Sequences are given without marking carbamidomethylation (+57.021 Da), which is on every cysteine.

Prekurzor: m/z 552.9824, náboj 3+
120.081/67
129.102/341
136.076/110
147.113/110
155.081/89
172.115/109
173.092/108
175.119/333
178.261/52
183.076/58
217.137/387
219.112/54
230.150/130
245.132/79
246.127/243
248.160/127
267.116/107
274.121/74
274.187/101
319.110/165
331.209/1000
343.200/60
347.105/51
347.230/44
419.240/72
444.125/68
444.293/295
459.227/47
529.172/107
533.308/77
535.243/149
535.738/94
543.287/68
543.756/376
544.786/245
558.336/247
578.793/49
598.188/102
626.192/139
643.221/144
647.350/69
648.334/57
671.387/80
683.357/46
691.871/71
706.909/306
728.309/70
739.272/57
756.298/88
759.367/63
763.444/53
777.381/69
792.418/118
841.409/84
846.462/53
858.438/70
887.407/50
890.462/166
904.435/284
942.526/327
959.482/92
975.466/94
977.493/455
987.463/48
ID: MIAGITKPTAGQVELK - fairly confident, 90%
Formula: C73H129N19O22S
Calculated mass: 1655.9280 Da
Protein: ATP-binding cassette sub-family A member 6 (Abca6, Q8K441)
Organism: Mus musculus
Peak identities:
mz,ion
129.102,y1-H2O
147.113,y1
217.137,a2
245.132,b2
671.387,y13^2
706.909,y14^2
763.444,y15^2
942.526,y9
Probable co-eluting peptide: KSLEDWVTK (2+), giving y2 248.160, y3 347.230, y4 533.308, y5 648.334, b6 759.367, y6 777.381, b7 858.438, y7 890.462, b8 959.482, y8 977.493

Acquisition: The analysed material came from Mus musculus. Conditions of this sample: material: liver; time: adult; extract: 80S ribosome (monosome) proteins. Cleavage enzyme: trypsin. Note that the data were acquired on Orbitrap Fusion Lumos with HCD fragmentation.